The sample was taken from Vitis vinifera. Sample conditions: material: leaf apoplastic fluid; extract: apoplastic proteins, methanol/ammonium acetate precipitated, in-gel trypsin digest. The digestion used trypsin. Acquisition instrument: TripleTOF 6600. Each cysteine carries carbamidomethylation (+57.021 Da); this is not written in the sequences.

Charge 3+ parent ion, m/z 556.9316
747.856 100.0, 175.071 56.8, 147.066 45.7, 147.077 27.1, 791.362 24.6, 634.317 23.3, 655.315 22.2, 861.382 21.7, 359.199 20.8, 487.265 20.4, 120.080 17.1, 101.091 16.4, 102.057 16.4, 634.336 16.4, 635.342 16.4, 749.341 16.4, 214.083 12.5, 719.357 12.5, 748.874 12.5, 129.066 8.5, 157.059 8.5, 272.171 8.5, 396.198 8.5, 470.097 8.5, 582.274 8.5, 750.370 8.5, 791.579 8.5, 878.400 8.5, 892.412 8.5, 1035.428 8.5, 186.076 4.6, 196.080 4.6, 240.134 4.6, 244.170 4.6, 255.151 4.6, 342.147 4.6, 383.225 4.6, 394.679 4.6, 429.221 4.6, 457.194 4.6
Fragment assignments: 272.171 y2, 359.199 y3, 487.265 y4, 634.336 y5, 749.341 y6, 878.400 y7, 655.315 y10++, 719.357 y11++, 175.071 b2, 791.362 b7, 396.198 b7++, 1035.428 b9, 747.856 b13++, 255.151 y2-NH3, 861.382 y7-NH3, 157.059 b2-H2O, 214.083 b3-H2O, 342.147 b4-H2O, 147.077 a2, 102.057 Imm-E, 120.080 Imm-F
Suggested sequence: SSGQFRQEDFQSPR
Confidence in the match: 99%
Also possible: nothing close
PTMs: none
Precursor error: +4.7 ppm
Intensity explained: 68%
Bond coverage: 10 of 13
Residues the ladder does not order: F5-Q7